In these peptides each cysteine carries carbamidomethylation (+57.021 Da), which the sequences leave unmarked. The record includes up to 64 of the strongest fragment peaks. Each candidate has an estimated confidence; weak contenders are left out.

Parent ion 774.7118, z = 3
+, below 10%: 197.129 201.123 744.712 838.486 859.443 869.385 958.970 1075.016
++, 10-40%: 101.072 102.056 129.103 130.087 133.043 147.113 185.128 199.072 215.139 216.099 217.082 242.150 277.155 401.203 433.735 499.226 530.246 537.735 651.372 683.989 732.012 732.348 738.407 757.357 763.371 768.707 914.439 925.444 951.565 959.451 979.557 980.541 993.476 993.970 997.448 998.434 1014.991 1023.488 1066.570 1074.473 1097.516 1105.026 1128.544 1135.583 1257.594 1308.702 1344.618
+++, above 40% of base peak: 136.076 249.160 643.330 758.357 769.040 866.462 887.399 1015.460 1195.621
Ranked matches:
1. LYAEERYPILPEYLQCVK with a calcium ion in place of two protons (+37.947 Da) (unlocalised) (toss-up)
Observed mass: 2321.114 Da
Explained peaks: 147.113 is y1 +K, 1074.473 is y8, 537.735 is y8^2, 1023.488 is y16^2, 1105.026 is y17^2 +Y, 277.155 is b2 +LY, 925.444 is b7, 1135.583 is b9 +PI, 958.970 is b15^2, 129.103 is y1-H2O, 130.087 is y1-NH3, 914.439 is y14-H2O^2, 249.160 is a2, 768.707 is prec-H2O^3, 769.040 is prec-NH3^3, 101.072 is imm(Q), 102.056 is imm(E), 133.043 is imm(C(cam)), 136.076 is imm(Y)

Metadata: SILAC-labeled Huh7.5 cells, biotin labeling, streptavidin pull-down of mixed light/heavy lysates, SDS-PAGE and in-gel trypsin digestion; nanoAcquity C18 60 min gradient, Q Exactive DDA top15 HCD. Enzymatic digestion was performed using trypsin. The fragmentation method was HCD, and the measurements were made on Q Exactive.